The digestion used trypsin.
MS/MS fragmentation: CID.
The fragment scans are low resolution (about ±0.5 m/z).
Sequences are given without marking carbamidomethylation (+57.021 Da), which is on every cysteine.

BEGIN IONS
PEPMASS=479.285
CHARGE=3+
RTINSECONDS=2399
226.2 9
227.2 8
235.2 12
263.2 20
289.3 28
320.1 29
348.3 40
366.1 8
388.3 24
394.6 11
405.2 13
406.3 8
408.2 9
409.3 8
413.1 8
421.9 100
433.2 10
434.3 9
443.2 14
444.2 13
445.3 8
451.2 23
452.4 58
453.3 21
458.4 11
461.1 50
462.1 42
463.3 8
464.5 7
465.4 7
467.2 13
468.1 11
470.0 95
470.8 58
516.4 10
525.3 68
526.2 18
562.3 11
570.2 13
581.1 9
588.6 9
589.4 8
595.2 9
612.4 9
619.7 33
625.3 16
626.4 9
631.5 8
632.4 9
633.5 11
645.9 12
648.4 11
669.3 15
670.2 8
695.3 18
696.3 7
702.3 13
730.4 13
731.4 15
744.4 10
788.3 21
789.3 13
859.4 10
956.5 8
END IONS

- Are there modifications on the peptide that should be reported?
  The answer is no.

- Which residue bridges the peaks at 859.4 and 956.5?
  The difference is 97.1, which corresponds to proline (P), residue mass 97.1.

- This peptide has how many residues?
  12 amino acid residues.

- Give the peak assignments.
  625.3 y5 | 788.3 y6 | 859.4 y7 | 956.5 y8 | 289.3 b5²⁺ | 648.4 b6 | 626.4 y5 M+1 | 789.3 y6 M+1

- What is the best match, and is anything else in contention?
  1. RLPIPAYDHLLK: 90%

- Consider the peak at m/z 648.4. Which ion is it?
  m/z 648.4 is labelled b6, which refers to the first 6 residues (RLPIPA), charge 1+.

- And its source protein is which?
  glycine--tRNA ligase (CHLRE_10g433000v5, A0A2K3D9Z9), residues 321 to 332.

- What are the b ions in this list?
  b5 and b6.